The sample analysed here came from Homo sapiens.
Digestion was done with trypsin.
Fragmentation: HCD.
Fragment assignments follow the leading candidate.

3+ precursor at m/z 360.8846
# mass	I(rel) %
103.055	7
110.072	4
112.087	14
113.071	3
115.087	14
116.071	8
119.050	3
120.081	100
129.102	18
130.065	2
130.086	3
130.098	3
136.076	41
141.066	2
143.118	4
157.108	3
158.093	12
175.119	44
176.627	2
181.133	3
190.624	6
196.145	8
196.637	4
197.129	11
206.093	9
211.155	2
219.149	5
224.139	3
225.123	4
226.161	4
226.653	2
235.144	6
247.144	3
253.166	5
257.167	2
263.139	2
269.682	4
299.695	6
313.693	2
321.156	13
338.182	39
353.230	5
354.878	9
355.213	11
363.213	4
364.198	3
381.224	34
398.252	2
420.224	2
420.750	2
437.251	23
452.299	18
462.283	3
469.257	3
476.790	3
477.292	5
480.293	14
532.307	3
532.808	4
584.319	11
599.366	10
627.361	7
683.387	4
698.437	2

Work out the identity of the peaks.
  175.119 y1
  338.182 y2
  437.251 y3
  584.319 y4
  683.387 y5
  476.790 y7^2
  398.252 b3
  157.108 y1-18
  158.093 y1-17
  321.156 y2-17
  420.224 y3-17
  224.139 b2-18
  225.123 b2-17
  381.224 b3-17
  190.624 b3-18^2
  480.293 b4-17
  627.361 b5-17
  313.693 b5-18^2
  354.878 parent-18^3
  219.149 int VF-28
  235.144 int VY-28
  247.144 int VF
  263.139 int VY
  112.087 R-17 immonium
  120.081 F immonium
  136.076 Y immonium
  355.213 parent-18^3 13C

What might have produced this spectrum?
QLRVFVYR (very strong, 99%)

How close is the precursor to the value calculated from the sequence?
The calculated m/z equals 360.8819; accordingly, the error equals +7.4 ppm.

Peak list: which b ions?
b3.

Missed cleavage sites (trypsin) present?
The count is 1, after R3.